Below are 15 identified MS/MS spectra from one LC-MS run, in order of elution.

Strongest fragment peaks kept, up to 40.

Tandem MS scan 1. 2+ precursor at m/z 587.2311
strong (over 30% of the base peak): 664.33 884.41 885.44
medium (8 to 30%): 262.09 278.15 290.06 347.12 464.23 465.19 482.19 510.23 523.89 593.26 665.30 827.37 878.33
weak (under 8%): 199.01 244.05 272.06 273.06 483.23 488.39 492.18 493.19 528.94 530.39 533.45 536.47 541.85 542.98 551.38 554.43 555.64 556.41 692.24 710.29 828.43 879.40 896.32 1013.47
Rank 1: C(+57.02)EGYAEGEMK, 99%
Marked peaks:
a2+ 262.09
b2-H2O+ 272.06
y2+ 278.15
b2+ 290.06
b3+ 347.12
y4+ 464.23
y4+ isotope 465.19
a4+ 482.19
b4-H2O+ 492.18
b4-NH3+ 493.19
b4+ 510.23
y5+ 593.26
y6+ 664.33
y6+ isotope 665.30
b6-H2O+ 692.24
b6+ 710.29
y7+ 827.37
y7+ isotope 828.43
b8-H2O+ 878.33
b8-H2O+ isotope 879.40
y8+ 884.41
y8+ isotope 885.44
b8+ 896.32
y9+ 1013.47

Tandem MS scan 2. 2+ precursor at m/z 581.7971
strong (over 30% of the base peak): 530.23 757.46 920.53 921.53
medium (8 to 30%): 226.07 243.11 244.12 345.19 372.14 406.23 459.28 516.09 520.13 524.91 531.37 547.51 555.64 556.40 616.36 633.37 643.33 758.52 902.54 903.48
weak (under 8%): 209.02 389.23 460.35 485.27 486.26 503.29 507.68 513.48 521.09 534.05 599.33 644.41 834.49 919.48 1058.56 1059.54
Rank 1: NQYNLANTPK, 99%
Marked peaks:
b2-NH3+ 226.07
b2+ 243.11
y2+ 244.12
y3+ 345.19
b3-NH3+ 389.23
b3+ 406.23
y4+ 459.28
y4+ isotope 460.35
b4-NH3+ 503.29
b4+ 520.13
y9++ 524.91
y5+ 530.23
y5+ isotope 531.37
b5-NH3+ 616.36
b5+ 633.37
y6+ 643.33
y6+ isotope 644.41
y7+ 757.46
y7+ isotope 758.52
y8-H2O+ or b8-NH3+ 902.54
y8-NH3+ 903.48
b8+ 919.48
y8+ 920.53
y8+ isotope 921.53

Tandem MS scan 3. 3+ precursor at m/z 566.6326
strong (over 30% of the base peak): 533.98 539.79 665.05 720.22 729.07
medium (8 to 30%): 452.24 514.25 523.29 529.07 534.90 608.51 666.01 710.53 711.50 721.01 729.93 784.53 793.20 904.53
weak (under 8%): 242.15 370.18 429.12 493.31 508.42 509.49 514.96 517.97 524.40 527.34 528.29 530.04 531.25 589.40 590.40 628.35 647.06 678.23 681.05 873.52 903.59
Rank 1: IQQITSGNDITGHSVK, 99%
Marked peaks:
b2+ 242.15
b3+ 370.18
y4-H2O+ 452.24
y10++ 514.25
y5+ 527.34
y15+++ 529.07
y12++ 608.51
y6+ 628.35
y13++ 665.05
y14++ 729.07
y15++ 793.20

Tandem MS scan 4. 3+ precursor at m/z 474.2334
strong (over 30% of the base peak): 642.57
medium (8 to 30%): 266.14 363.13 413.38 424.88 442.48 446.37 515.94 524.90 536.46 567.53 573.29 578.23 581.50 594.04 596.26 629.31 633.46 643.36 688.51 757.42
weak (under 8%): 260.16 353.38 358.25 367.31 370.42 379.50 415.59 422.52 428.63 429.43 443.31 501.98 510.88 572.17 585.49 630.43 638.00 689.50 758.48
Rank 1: HPDMDHDSLIIK, 99%
Marked peaks:
y2+ 260.16
b6++ 367.31
y7++ 413.38
b7++ 424.88
b9-H2O++ 515.94
b9++ 524.90
y9++ 536.46
y5+ 573.29
b5-H2O+ 578.23
b10++ 581.50
y10++ 594.04
b5+ 596.26
y11-H2O++ 633.46
b11++ 638.00
y11++ 642.57
y6+ 688.51
y6+ isotope 689.50

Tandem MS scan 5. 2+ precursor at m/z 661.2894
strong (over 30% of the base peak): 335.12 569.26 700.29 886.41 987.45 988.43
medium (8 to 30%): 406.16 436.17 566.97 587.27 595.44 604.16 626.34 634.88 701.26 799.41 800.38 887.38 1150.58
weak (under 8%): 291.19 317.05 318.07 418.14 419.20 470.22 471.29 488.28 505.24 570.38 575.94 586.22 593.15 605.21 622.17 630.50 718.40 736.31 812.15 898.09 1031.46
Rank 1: NGYTSVMYDGSK, 99%
Marked peaks:
y3+ 291.19
b3-H2O+ 317.05
b3+ 335.12
y4+ 406.16
b4-H2O+ 418.14
b4-NH3+ 419.20
b4+ 436.17
b5-H2O+ 505.24
y10-H2O++ 566.97
y5+ 569.26
y5+ isotope 570.38
y10++ 575.94
y11-H2O++ 595.44
y11++ or b6-H2O+ 604.16
b6+ 622.17
y6+ 700.29
y6+ isotope 701.26
b7-NH3+ 736.31
y7+ 799.41
y7+ isotope 800.38
y8+ 886.41
y8+ isotope 887.38
y9+ 987.45
y9+ isotope 988.43
b9+ 1031.46
y10+ 1150.58

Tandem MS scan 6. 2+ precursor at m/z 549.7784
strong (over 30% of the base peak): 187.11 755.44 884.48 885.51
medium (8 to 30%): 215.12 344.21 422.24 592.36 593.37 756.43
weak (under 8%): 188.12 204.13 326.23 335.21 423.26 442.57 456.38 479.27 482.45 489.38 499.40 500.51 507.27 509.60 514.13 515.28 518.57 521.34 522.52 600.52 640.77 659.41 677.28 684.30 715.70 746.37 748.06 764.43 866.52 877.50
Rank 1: TLEYGLSMGK, 99%
Marked peaks:
a2+ 187.11
y2+ 204.13
b2+ 215.12
b3-H2O+ 326.23
y3+ 335.21
b3+ 344.21
y4+ 422.24
y4+ isotope 423.26
a4+ 479.27
b4-H2O+ 489.38
y9++ 499.40
b4+ 507.27
y6+ 592.36
y6+ isotope 593.37
b6-H2O+ 659.41
b6+ 677.28
b7-H2O+ 746.37
y7+ 755.44
y7+ isotope 756.43
b7+ 764.43
y8-H2O+ 866.52
b8-H2O+ 877.50
y8+ 884.48
y8+ isotope 885.51

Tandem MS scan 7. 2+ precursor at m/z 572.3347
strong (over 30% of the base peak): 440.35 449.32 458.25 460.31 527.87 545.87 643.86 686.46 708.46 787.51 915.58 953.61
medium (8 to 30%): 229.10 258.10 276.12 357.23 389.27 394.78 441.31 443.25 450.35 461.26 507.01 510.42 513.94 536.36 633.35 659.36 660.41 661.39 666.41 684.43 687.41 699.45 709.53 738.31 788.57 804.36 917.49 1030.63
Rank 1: LDQTLIAIEK, 99%
Marked peaks:
b2+ 229.10
y2-H2O+ 258.10
y2+ 276.12
b3+ 357.23
y3+ 389.27
y4-NH3+ 443.25
b4+ 458.25
y4+ 460.31
y4+ isotope 461.26
b6-H2O+ 666.41
b6+ 684.43
y6+ 686.46
y6+ isotope 687.41
y7+ 787.51
y7+ isotope 788.57
y8+ 915.58
y9+ 1030.63

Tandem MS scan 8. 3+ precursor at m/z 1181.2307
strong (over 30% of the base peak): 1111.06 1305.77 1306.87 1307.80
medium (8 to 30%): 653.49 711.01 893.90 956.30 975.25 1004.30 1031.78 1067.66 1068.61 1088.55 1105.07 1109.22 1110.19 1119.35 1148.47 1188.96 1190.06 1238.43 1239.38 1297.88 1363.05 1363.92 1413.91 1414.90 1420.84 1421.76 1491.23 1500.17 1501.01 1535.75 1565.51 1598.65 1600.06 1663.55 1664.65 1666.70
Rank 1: VLMAEGDTIHVGQEIYHIDDGSRAETEVEEAK, 90%
Marked peaks:
y12++ 653.49
y13++ 711.01
y16++ 893.90
y17++ 975.25
b18++ 1004.30
y18++ 1031.78
b10+ 1067.66
b10+ isotope 1068.61
b30+++ 1109.22
b20-H2O++ 1110.19
b20++ 1119.35
y21++ 1188.96
y22++ 1238.43
y23-H2O++ 1297.88
y12+ 1305.77
y23++ 1306.87
y25++ 1413.91
y13+ 1420.84
y13+ isotope 1421.76
y27++ 1500.17
y14+ 1535.75
b29++ 1598.65
y29++ 1600.06

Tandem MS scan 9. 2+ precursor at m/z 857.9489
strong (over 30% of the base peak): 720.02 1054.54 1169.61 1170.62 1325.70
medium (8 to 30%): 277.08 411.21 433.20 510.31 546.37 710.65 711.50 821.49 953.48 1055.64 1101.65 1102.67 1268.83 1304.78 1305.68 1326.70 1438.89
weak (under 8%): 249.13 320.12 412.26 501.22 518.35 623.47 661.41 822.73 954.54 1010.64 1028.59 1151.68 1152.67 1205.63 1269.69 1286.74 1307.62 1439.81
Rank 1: YLIGVDTDQSLVYTK, 99%
Marked peaks:
a2+ 249.13
b2+ 277.08
y3+ 411.21
y3+ isotope 412.26
y4+ 510.31
a5+ 518.35
b5+ 546.37
y5+ 623.47
b6+ 661.41
y6+ 710.65
y6+ isotope 711.50
y13++ 720.02
y7-NH3+ 821.49
y8+ 953.48
y8+ isotope 954.54
y9+ 1054.54
y9+ isotope 1055.64
y10-H2O+ 1151.68
y10+ 1169.61
y10+ isotope 1170.62
b11+ 1205.63
y11+ 1268.83
y11+ isotope 1269.69
b12-H2O+ 1286.74
b12+ 1304.78
b12+ isotope 1305.68
y12-H2O+ 1307.62
y12+ 1325.70
y12+ isotope 1326.70
y13+ 1438.89

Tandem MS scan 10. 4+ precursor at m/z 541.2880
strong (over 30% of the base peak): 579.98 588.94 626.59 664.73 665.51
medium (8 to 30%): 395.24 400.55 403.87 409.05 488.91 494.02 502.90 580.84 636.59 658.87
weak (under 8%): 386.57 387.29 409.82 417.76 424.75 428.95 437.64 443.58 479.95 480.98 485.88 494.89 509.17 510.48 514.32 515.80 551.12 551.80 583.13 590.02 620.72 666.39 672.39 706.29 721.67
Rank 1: GNNLNHAIGLGAMNLHGFLAK, 90%
Marked peaks:
b10-H2O++ 494.02
b10++ 502.90
y11++ 579.98
y17+++ 588.94
y18+++ 626.59
y12++ 636.59
y13++ or y19+++ 664.73
y6+ 672.39

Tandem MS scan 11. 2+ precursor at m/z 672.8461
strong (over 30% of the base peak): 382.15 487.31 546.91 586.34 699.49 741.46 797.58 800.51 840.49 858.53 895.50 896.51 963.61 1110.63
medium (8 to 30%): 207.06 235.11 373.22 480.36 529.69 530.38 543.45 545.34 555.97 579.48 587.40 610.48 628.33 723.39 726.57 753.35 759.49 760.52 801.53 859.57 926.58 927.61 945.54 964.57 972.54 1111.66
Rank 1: SFFYTLVNPEK, 99%
Marked peaks:
a2+ 207.06
b2+ 235.11
y3+ 373.22
b3+ 382.15
y4+ 487.31
b4+ 545.34
y9++ 555.97
y5+ 586.34
y5+ isotope 587.40
b5-H2O+ 628.33
y6+ 699.49
b6-H2O+ 741.46
b6+ 759.49
b6+ isotope 760.52
y7+ 800.51
y7+ isotope 801.53
b7-H2O+ 840.49
b7+ 858.53
b7+ isotope 859.57
y8-H2O+ 945.54
y8+ 963.61
y8+ isotope 964.57
b8+ 972.54
y9+ 1110.63
y9+ isotope 1111.66

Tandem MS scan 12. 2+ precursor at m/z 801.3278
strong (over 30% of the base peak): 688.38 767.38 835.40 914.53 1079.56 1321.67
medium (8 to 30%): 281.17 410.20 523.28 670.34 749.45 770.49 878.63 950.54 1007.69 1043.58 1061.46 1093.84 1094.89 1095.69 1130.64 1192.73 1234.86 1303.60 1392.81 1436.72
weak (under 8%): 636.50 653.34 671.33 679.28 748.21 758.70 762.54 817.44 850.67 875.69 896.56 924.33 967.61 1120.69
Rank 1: DIDQSEFDELEDF, 99%
Marked peaks:
y2+ 281.17
y3+ 410.20
y4+ 523.28
b6-H2O+ 670.34
b6+ 688.38
y6-H2O+ 749.45
y6+ 767.38
b7-H2O+ 817.44
b7+ 835.40
y7-H2O+ 896.56
y7+ 914.53
b8+ 950.54
y8+ 1043.58
b9-H2O+ 1061.46
b9+ 1079.56
y9+ 1130.64
b10+ 1192.73
b11-H2O+ 1303.60
b11+ 1321.67
b12+ 1436.72

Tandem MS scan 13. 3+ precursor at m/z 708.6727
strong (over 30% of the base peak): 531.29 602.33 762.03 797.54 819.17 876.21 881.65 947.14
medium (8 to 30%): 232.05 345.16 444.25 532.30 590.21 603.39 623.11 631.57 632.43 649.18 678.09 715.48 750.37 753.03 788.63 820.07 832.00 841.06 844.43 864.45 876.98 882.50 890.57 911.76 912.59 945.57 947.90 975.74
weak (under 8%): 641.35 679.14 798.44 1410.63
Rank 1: YQNQDTNWETELASVLGR, 99%
Marked peaks:
y2+ 232.05
y3+ 345.16
y4+ 444.25
y5+ 531.29
y5+ isotope 532.30
b9++ 590.21
y6+ 602.33
y6+ isotope 603.39
b5+ 649.18
y7+ 715.48
b6+ 750.37
b12-H2O++ 753.03
b12++ 762.03
b13++ 797.54
b14-H2O++ 832.00
b14++ 841.06
y8+ 844.43
b7+ 864.45
b15-H2O++ 881.65
b15++ 890.57
y9+ 945.57
b16++ 947.14
b17++ 975.74

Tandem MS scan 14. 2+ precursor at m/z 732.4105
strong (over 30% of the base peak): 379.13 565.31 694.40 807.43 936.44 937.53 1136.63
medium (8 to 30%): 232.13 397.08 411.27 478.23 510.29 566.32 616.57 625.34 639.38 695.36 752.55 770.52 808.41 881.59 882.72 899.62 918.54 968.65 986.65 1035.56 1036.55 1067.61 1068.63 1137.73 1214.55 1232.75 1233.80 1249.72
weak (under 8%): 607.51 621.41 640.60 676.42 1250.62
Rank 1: TLITVELESVFGR, 99%
Marked peaks:
y2+ 232.13
y3+ 379.13
b4-H2O+ 411.27
y4+ 478.23
b5-H2O+ 510.29
y5+ 565.31
y5+ isotope 566.32
y11-H2O++ 616.57
y11++ 625.34
b6-H2O+ 639.38
y6-H2O+ 676.42
y6+ 694.40
y6+ isotope 695.36
b7-H2O+ 752.55
b7+ 770.52
y7+ 807.43
y7+ isotope 808.41
b8-H2O+ 881.59
b8-H2O+ isotope 882.72
b8+ 899.62
y8-H2O+ 918.54
y8+ 936.44
y8+ isotope 937.53
b9+ 986.65
y9+ 1035.56
y9+ isotope 1036.55
b10-H2O+ 1067.61
b10-H2O+ isotope 1068.63
y10+ 1136.63
y10+ isotope 1137.73
b11+ 1232.75
b11+ isotope 1233.80
y11+ 1249.72
y11+ isotope 1250.62

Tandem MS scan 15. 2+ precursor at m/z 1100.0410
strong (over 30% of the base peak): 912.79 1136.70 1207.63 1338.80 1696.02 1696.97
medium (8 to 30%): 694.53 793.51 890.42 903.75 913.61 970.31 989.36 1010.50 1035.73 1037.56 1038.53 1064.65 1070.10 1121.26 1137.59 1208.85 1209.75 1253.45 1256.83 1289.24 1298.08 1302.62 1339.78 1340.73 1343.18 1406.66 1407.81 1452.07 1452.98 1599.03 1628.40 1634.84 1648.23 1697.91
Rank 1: EMDKPFLMAVEDVFTITGR, 99%
Marked peaks:
y6+ 694.53
y7+ 793.51
y16-H2O++ 903.75
y16++ 912.79
y17++ 970.31
y9+ 1037.56
y9+ isotope 1038.53
y10+ 1136.70
y10+ isotope 1137.59
y11+ 1207.63
y12+ 1338.80
y12+ isotope 1339.78
b12+ 1406.66
b12+ isotope 1407.81
y13+ 1452.07
y13+ isotope 1452.98
y14+ 1599.03
b14-H2O+ 1634.84
y15+ 1696.02
y15+ isotope 1696.97

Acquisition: Species listed for the study: Mesomycoplasma hyopneumoniae 232 and Mycoplasma feriruminatoris. Experimental condition: strain: 232; material: cells; medium: Hayflick medium without glucose with 0.5% sodium pyruvate; time: 48 h growth. The digesting enzyme was trypsin. MS/MS on LTQ Orbitrap Velos, fragmentation by CID. MS2 resolution: low (0.5 m/z tolerance).